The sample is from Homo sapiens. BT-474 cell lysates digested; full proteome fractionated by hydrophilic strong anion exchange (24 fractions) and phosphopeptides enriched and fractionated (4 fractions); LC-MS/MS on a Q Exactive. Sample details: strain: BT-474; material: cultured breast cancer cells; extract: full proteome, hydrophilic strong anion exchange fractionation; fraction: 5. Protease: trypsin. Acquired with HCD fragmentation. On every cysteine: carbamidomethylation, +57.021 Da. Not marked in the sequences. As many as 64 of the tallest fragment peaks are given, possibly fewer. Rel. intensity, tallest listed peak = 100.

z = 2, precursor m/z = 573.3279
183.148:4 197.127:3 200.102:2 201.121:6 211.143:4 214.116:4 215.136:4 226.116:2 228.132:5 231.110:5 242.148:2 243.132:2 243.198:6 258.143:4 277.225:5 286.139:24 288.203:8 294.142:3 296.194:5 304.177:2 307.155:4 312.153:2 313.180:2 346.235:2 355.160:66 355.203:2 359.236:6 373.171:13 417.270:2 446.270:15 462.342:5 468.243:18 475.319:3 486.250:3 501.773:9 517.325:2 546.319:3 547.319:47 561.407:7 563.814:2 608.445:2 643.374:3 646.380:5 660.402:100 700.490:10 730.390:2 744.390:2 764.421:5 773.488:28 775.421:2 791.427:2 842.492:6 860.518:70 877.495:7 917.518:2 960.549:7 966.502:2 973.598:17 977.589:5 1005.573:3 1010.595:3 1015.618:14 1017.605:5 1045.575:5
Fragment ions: y6 660.402 | y8 860.518 | b3-H2O 355.160 | y5 547.319 | y7 773.488 | b2 286.139 | b4-H2O 468.243 | y9 973.598 | y4 446.270 | b3 373.171 | y2 288.203 | y3 359.236 | int IS 201.121 | int IT 215.136 | a2 258.143 | b4 486.250 | int IT-H2O 197.127 | y6-NH3 643.374
Top hit: (carb)-EISIITSALR
Posterior probability: 0.99
Modifications: carbamylation on the N-terminus; Error: -3.4 ppm; Source protein: Integrator complex subunit 10 (INTS10, Q9NVR2); Organism: Homo sapiens